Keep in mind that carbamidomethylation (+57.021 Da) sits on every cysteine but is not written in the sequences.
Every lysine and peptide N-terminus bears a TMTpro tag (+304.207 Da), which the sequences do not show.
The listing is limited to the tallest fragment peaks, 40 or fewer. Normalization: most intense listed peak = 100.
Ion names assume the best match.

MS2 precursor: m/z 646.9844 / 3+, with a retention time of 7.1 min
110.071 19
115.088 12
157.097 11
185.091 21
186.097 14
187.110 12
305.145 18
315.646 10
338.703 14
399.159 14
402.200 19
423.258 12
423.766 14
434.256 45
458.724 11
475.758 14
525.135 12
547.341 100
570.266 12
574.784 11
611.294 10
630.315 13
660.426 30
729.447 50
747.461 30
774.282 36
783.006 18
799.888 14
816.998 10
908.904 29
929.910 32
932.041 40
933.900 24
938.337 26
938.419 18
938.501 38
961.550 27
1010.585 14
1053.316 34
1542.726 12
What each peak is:
305.145	y3 +SQA
402.200	y4 +P
434.256	b1 +E
547.341	b2 +I
660.426	b3 +L
747.461	b4 +S
961.550	b6 +VD
729.447	b4-18
Best match: EILSVDCSTNNPSQA
P(correct): 99%
Alternative assignments: none found
Mods: only the fixed ones | Elemental formula: C73[13C]7H132N20[15N]2O31S | Bonds covered: 7 of 14 | Termini: one end was not made by the enzyme | Order not shown by the fragments: V5-D6, C7-N11, S13-A15

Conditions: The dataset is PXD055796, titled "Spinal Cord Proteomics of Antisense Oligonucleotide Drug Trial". Organism: Homo sapiens. Recorded for this sample: run type: fraction series; material: spinal cord tissue; extract: high-pH reversed-phase peptide fraction; fraction: 56. Enzymatic digestion was performed using trypsin. Acquisition details: instrument Orbitrap Astral, fragmentation HCD.